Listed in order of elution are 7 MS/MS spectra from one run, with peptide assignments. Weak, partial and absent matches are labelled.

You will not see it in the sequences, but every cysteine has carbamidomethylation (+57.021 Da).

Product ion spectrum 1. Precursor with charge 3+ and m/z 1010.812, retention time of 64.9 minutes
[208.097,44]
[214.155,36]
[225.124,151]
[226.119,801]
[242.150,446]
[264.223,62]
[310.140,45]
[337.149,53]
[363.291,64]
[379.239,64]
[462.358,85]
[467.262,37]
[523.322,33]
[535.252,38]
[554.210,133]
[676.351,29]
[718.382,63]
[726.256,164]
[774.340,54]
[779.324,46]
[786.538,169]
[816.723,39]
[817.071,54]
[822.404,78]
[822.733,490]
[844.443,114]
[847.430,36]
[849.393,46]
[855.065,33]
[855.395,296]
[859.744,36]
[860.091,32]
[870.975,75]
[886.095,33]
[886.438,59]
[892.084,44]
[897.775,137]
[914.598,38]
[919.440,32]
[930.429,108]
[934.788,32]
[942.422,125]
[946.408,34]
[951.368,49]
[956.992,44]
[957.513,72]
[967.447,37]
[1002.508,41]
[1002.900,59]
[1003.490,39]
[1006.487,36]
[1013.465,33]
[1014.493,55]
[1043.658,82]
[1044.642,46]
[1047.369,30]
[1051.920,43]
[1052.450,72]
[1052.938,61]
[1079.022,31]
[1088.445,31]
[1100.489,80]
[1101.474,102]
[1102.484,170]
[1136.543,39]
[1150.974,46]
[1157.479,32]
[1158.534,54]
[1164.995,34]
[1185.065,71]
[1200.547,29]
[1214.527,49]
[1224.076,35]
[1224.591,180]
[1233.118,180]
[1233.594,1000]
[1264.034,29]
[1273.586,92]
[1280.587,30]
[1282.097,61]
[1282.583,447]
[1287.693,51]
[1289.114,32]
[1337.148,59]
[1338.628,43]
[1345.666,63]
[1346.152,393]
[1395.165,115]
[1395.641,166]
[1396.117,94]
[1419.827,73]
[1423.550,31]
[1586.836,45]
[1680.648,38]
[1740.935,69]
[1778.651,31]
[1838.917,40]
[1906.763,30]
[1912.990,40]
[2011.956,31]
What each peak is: y2 +LK(+4) = 264.223 | y3 +V = 363.291 | y4 +V = 462.358 | y7 +PQV = 786.538 | y8 +Q = 914.598 | y12 = 1419.827 | y15 +HS(ph)D = 1838.917 | y22++ = 1282.583 | y24+++ +PQ = 930.429 | b2 +IQ = 242.150 | b4 +PQ = 467.262 | y15-H3PO4 = 1740.935 | y15-H3PO4++ = 870.975 | y17-H3PO4 = 1912.990 | y17-H3PO4++ = 956.992 | y19-H3PO4++ = 1079.022 | y20-H3PO4++ = 1136.543 | y21-H3PO4++ = 1185.065 | y22-H3PO4++ = 1233.594 | y22-H2O++ = 1273.586 | y24-H3PO4++ = 1346.152 | b2-NH3 = 225.124 | a2 = 214.155 | int. PPD = 310.140 | int. PQVVV = 523.322 | int. PQPPD = 535.252 | int. PPDED = 554.210
Peptide: IQPQPPDEDGDHS(ph)DK(+4)EDEQPQVVVLK(+4) - 0.99
Formula: C125H189[2H]8N34O51P | Calculated mass: 3029.4107 Da | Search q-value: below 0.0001 | Source protein: Uncharacterized protein KIAA1143 (KIAA1143, Q96AT1)

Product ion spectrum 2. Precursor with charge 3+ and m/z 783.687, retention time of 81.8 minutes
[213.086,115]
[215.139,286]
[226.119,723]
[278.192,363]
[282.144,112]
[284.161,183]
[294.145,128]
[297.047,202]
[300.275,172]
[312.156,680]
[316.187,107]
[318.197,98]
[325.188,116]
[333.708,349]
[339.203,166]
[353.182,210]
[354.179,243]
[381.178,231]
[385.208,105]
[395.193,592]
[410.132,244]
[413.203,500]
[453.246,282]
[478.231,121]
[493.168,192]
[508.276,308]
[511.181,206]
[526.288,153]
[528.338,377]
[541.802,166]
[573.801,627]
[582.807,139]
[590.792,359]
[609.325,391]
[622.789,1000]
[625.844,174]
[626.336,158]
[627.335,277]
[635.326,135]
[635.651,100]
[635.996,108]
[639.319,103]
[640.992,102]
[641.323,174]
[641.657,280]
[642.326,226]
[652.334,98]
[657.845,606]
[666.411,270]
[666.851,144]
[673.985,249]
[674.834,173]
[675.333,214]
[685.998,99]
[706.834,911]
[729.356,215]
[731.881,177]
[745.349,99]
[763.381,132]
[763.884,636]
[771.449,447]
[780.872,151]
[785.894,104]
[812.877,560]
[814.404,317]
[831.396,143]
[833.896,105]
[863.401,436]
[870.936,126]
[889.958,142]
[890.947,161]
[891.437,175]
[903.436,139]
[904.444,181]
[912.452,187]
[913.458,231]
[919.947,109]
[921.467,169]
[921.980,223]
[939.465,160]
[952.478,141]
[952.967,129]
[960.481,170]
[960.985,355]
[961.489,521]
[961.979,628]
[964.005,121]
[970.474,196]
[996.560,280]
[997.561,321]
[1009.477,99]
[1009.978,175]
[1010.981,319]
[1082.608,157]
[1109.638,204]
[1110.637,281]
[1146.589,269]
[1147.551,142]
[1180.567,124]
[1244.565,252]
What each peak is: y2 +HR(+6) = 318.197 | y4 +PL = 528.338 | y7 +AHS(ph) = 903.436 | y10 +PPM(ox) = 1244.565 | y10++ = 622.789 | y12++ +PA = 706.834 | y14++ +PD = 812.877 | y15++ +T = 863.401 | y16++ +L = 919.947 | y17++ +T = 970.474 | b2 +S(ph)E = 297.047 | b3 +L = 410.132 | b4 +T = 511.181 | y8-H3PO4 = 952.478 | y10-H3PO4 = 1146.589 | y10-CH4SO = 1180.567 | y10-H3PO4++ = 573.801 | y10-CH4SO++ = 590.792 | y11-H3PO4++ = 609.325 | y12-H3PO4++ = 657.845 | y12-CH4SO++ = 674.834 | y14-H3PO4++ = 763.884 | y14-CH4SO++ = 780.872 | y15-H3PO4++ = 814.404 | y15-CH4SO++ = 831.396 | y16-H3PO4++ = 870.936 | y17-H3PO4++ = 921.467 | b3-H3PO4 = 312.156 | b4-H3PO4 = 413.203 | b4-H2O = 493.168 | b5-H3PO4 = 526.288 | b6-H3PO4 = 627.335 | int. TLT = 316.187 | int. PDPA = 381.178 | int. PDPAP = 478.231 | y12-CH4SO++ isotope = 675.333
Peptide: S(ph)ELTLTPDPAPPM(ox)AHS(ph)PLHR(+6) - 0.99
Formula: C89[13C]6H153N27O36P2S | Calculated mass: 2348.0369 Da | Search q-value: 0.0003 | Source protein: Sphingosine kinase 2 (SPHK2, Q9NRA0)

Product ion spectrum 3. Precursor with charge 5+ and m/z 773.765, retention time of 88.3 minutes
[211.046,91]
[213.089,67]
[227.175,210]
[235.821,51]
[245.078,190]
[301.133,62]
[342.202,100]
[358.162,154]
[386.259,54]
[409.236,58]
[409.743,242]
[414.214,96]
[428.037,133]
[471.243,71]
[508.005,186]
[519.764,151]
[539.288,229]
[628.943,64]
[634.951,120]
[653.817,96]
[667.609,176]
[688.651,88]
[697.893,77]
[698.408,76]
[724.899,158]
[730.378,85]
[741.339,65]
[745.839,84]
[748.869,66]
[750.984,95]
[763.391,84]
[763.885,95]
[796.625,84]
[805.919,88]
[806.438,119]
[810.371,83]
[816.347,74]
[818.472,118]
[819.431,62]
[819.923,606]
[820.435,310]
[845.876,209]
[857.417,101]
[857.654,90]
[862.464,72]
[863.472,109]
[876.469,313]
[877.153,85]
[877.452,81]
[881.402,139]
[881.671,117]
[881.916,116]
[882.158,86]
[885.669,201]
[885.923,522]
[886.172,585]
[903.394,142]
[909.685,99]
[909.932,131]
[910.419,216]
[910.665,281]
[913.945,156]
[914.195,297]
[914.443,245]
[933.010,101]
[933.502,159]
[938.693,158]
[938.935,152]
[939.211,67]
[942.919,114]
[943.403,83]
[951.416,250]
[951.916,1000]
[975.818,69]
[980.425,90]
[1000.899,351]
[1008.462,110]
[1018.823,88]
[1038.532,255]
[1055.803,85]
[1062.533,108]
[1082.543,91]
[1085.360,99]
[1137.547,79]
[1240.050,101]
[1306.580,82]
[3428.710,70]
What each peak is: y4 = 539.288 | y6 +FK(+4) = 818.472 | y6++ = 409.743 | y7 +D = 933.502 | y8 +E = 1062.533 | y10++ +ED = 653.817 | y16++ = 1000.899 | y16+++ = 667.609 | y18+++ +HL = 750.984 | y24+++ = 1008.462 | b2 +IL = 227.175 | b3 +D = 342.202 | b4 +E = 471.243 | b14++ = 876.469 | b15++ +L = 933.010 | y12-H3PO4++ = 745.839 | y13-H3PO4++ = 810.371 | y14-H3PO4++ = 845.876 | y15-H3PO4++ = 903.394 | y16-H3PO4++ = 951.916 | int. LDE = 358.162 | int. FK(+4)E = 409.236 | int. IYH = 414.214
Peptide: ILDEIEEHNIK(+4)IYHLPDAES(ph)DEDEDFK(+4)EQTR(+6) - 0.99
Formula: C157[13C]6H241[2H]8N42O64P | Calculated mass: 3863.7962 Da | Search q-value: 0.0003 | Source protein: Septin-2 (SEPTIN2, Q15019)

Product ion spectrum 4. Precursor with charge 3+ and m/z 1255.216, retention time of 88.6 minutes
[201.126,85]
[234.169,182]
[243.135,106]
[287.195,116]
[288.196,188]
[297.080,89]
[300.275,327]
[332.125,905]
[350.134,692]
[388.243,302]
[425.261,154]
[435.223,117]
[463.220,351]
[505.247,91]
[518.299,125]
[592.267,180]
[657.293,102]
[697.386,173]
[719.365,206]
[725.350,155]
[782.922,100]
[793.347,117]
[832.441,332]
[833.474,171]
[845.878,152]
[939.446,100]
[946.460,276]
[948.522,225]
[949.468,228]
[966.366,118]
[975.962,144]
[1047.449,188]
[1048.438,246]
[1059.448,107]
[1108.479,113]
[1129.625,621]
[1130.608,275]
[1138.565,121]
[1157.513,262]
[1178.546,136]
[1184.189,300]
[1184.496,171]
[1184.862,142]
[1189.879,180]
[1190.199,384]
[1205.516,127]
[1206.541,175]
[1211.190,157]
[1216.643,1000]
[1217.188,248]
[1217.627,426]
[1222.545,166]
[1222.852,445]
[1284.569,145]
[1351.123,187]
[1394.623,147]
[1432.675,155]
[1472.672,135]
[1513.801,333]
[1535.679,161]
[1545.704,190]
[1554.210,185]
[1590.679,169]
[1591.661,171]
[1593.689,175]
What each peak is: y2 +HK(+4) = 288.196 | y6 = 719.365 | y7 +L = 832.441 | y10 +PSI = 1129.625 | y11 +S = 1216.643 | y14 +PSI = 1513.801 | y17++ +PNS(ph) = 946.460 | b3 +DSF = 350.134 | b4 +I = 463.220 | b5 +E = 592.267 | b7 +NS = 793.347 | b3-H2O = 332.125 | a4 = 435.223 | precursor-H3PO4+++ = 1222.545
Peptide: DSFIENSSSNCTSGSS(ph)K(+4)PNS(ph)PSISPSILSNTEHK(+4) - 0.15; DSFIENSSS(ph)NCTSGSSK(+4)PNS(ph)PSISPSILSNTEHK(+4) - 0.15; DSFIENSS(ph)SNCTSGSSK(+4)PNS(ph)PSISPSILSNTEHK(+4) - 0.15; DSFIENSSSNCTS(ph)GSSK(+4)PNS(ph)PSISPSILSNTEHK(+4) - 0.10
Too few site-determining ions to place the modification firmly.

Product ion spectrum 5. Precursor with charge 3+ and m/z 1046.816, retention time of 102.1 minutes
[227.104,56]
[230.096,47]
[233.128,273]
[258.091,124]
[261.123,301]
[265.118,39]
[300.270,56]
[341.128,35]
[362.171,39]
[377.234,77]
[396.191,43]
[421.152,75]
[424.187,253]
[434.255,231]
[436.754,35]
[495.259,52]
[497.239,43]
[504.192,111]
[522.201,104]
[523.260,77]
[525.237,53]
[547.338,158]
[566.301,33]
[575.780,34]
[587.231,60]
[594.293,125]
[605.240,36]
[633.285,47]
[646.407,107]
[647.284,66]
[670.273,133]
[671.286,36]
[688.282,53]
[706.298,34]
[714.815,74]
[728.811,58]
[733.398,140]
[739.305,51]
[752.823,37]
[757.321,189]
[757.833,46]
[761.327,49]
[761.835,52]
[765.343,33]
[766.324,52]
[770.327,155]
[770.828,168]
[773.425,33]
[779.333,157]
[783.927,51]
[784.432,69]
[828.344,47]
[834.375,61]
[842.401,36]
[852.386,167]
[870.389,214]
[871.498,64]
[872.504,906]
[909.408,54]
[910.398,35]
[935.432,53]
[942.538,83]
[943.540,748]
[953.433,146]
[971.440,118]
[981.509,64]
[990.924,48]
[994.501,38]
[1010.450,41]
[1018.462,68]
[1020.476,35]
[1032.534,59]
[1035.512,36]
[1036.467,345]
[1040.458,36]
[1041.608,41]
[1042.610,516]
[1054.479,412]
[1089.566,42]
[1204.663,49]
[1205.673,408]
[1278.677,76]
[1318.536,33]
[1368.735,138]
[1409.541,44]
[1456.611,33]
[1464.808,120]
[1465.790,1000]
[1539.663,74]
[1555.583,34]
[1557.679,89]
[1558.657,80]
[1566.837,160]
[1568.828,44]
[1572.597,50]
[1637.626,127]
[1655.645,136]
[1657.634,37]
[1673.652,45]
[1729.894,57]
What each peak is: y3 +PEK(+4) = 377.234 | y4 +G = 434.255 | y5 +L = 547.338 | y6 +V = 646.407 | y8 +PE = 872.504 | y8++ = 436.754 | y9 +A = 943.540 | y10 +V = 1042.610 | y11 +Y = 1205.673 | y12 +Y = 1368.735 | y13 +P = 1465.790 | y13++ = 733.398 | y14 +T = 1566.837 | y14++ = 783.927 | y15 +Y = 1729.894 | b6 = 670.273 | b8 +SL = 870.389 | b9 +T = 971.440 | b12 +T(ph)PC = 1409.541 | b13 +Y = 1572.597 | b14 +T = 1673.652 | y18-H3PO4++ = 1035.512 | b7-H2O = 739.305 | b8-H2O = 852.386 | b9-H2O = 953.433 | b10-H3PO4 = 1054.479 | b13-NH3 = 1555.583 | b14-H2O = 1655.645 | a8 = 842.401 | int. PE = 227.104 | int. PC-CO = 230.096 | int. PY-CO = 233.128 | int. PC = 258.091 | int. PY = 261.123 | int. YT = 265.118 | int. YTP = 362.171 | int. PCY = 421.152 | int. PYY = 424.187 | int. YYVA = 497.239 | int. PCYT = 522.201 | int. YTPY = 525.237 | int. PYYVA = 594.293 | y14++ isotope = 784.432
Peptide: ETTSHNSLTT(ph)PCYTPYYVAPEVLGPEK(+4) - 0.98
Formula: C136H201[2H]4N32O49PS | Calculated mass: 3137.4243 Da | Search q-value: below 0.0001 | Source protein: MAP kinase-activated protein kinase 2 (MAPKAPK2, P49137)

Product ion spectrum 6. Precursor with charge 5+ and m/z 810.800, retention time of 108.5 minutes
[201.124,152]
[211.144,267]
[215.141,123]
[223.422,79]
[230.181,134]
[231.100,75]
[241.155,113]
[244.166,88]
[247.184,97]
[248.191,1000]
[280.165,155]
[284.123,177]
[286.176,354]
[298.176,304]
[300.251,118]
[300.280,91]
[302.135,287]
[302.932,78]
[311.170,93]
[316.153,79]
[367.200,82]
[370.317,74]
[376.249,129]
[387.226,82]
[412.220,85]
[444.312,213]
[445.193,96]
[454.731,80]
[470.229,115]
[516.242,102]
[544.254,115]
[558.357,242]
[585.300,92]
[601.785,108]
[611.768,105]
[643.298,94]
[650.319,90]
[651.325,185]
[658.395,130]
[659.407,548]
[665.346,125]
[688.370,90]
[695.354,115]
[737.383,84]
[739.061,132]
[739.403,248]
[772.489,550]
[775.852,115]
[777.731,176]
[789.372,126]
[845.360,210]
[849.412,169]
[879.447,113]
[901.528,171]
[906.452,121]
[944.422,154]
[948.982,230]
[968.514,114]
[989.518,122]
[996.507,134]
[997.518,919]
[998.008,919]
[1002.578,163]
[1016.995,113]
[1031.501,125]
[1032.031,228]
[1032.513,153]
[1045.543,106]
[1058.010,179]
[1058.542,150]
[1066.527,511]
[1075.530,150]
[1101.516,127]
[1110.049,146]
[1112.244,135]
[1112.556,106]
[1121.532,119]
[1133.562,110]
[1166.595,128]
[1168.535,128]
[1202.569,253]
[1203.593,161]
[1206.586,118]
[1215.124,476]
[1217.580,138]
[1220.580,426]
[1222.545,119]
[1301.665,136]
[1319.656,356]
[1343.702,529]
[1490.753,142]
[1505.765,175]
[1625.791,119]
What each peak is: y2 +PK(+4) = 248.191 | y4 +PV = 444.312 | y5 +N = 558.357 | y6 +T = 659.407 | y7 +I = 772.489 | y8 +E = 901.528 | y9 +T = 1002.578 | y12 +PDE = 1343.702 | y13 +F = 1490.753 | y17++ = 948.982 | y18++ +P = 997.518 | y18+++ = 665.346 | b3 +SVV = 286.176 | b13 = 1319.656 | b15 +SV = 1505.765 | y2-H2O = 230.181 | y13-NH3++ = 737.383 | y19-H3PO4++ = 1032.031 | y20-H3PO4++ = 1075.530 | b5-H2O = 470.229 | b13-H2O = 1301.665 | b13-H2O++ = 651.325 | b23-H3PO4++ = 1112.556 | int. PLS-H2O = 280.165 | int. VSD-H2O = 284.123 | int. PLS = 298.176 | int. VSD = 302.135 | int. NPV = 311.170 | int. SDL = 316.153 | int. PPAT = 367.200 | int. VK(+4)GS = 376.249 | int. TNPV = 412.220 | int. SDLE = 445.193
Peptide: SVVSDLEADDVK(+4)GSVPLSSS(ph)PPATHFPDETEITNPVPK(+4) - 0.80

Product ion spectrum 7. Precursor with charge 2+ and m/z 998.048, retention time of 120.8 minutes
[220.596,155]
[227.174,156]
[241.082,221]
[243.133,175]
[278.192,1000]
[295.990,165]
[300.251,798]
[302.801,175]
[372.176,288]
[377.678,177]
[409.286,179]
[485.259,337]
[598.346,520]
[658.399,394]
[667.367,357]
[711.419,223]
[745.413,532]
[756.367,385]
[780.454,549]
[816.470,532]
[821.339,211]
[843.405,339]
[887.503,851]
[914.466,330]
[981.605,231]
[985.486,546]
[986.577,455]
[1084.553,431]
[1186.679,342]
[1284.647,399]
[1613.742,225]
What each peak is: y2 +PR(+6) = 278.192 | y6 = 756.367 | y7 +S = 843.405 | y9 +AA = 985.486 | y10 +V = 1084.553 | y12 +SL = 1284.647 | b2 +II = 227.174 | b5 +IEE = 598.346 | b6 +L = 711.419 | y6-H3PO4 = 658.399 | y8-H3PO4 = 816.470 | y9-H3PO4 = 887.503 | y10-H3PO4 = 986.577 | y12-H3PO4 = 1186.679 | b7-H2O = 780.454 | int. IE = 243.133 | int. IEE = 372.176 | int. IIEE = 485.259
Peptide: IIIEELSLVAASPTLS(ph)PR(+6) - 0.95
Formula: C80[13C]6H150N21O30P | Calculated mass: 1994.0796 Da | Source protein: Serine/threonine-protein kinase N2 (PKN2, Q16513)

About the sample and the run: The biological material was derived from Homo sapiens. Conditions of this sample: strain: Jurkat (CD22BBz CAR clone) co-incubated with NALM6; material: cells; time: 15 min co-incubation; extract: phosphopeptides (TiO2 and Fe-NTA enrichment); fraction: high pH fraction 5. Proteins were cut into peptides with trypsin. The fragmentation method was HCD, and the measurements were made on Q Exactive HF-X.